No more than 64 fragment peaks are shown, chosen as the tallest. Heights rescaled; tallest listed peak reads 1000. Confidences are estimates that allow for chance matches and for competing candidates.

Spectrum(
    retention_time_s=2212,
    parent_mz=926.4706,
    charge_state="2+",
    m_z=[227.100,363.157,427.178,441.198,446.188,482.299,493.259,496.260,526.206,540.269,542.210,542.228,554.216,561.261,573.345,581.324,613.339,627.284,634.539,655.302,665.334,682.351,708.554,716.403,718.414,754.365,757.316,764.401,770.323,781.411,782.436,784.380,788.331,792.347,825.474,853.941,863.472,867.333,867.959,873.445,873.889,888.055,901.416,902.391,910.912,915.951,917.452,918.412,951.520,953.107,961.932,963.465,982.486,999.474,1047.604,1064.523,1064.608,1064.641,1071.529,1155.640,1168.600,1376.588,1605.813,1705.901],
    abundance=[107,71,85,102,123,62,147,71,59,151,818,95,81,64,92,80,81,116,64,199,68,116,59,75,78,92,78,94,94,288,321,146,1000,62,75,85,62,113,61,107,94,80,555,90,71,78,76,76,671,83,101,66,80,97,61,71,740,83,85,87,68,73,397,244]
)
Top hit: IHTSAATVAVLPEAEDVE
Conf.: 85%
Other possibilities: none
Calculated monoisotopic mass: 1850.9262 Da | Source protein: Peptide chain release factor 1 (prfA, Q9A9V5) | Residues: 192-209 | Termini: one end was not made by the enzyme | Residues whose order the peaks leave open: I1-T7, A9-V10, E13-D16, V17-E18
Assigned peaks:
788.331 → y_7
542.210 → int(PEAED)
1064.608 → b_11
951.520 → b_10
901.416 → y_8
1605.813 → b_16
781.411 → b_8
682.351 → b_7
770.323 → y_7-H2O
427.178 → int(PEAE)
1071.529 → y_10
581.324 → b_12++
982.486 → y_9-H2O
917.452 → precursor-H2O++

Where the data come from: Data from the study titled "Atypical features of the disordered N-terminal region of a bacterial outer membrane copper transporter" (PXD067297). Species of origin: Caulobacter vibrioides NA1000. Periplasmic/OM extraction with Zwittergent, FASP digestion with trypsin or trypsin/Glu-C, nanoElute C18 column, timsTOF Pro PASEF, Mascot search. Sample conditions: strain: NA1000; medium: PYE. Protease: trypsin. The instrument was timsTOF Pro.